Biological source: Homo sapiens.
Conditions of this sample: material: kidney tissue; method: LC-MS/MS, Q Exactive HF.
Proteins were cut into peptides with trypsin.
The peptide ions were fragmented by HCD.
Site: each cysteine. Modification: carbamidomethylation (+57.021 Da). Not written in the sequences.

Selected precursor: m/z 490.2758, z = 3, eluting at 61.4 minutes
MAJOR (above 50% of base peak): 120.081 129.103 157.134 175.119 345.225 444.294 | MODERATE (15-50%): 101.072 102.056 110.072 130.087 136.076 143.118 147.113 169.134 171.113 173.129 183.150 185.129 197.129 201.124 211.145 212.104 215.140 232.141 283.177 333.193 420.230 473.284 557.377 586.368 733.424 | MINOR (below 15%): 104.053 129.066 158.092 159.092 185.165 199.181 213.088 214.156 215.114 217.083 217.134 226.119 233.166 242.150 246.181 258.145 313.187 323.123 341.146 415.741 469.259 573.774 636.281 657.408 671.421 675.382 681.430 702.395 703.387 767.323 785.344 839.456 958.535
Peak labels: y1 = 175.119 | y2 = 232.141 | y3 = 345.225 | y4 = 444.294 | y5 = 557.377 | y6 = 671.421 | y9 = 958.535 | b3 = 212.104 | y1-NH3 = 158.092 | y2-NH3 = 215.114
Proposed sequence: GGPVTVTDANLVLGR
Estimated probability: 0.99
Elemental formula: C63H109N19O21 | Calculated monoisotopic mass: 1467.8045 Da | Mass error: +0.7 ppm | Bond coverage: 8 of 14 | Protein: 5-oxoprolinase (OPLAH, O14841) | Protein's organism: Homo sapiens | Observed mass: 1467.806 Da | Stretches of unproven order: G1-P3, V4-V6, T7-A9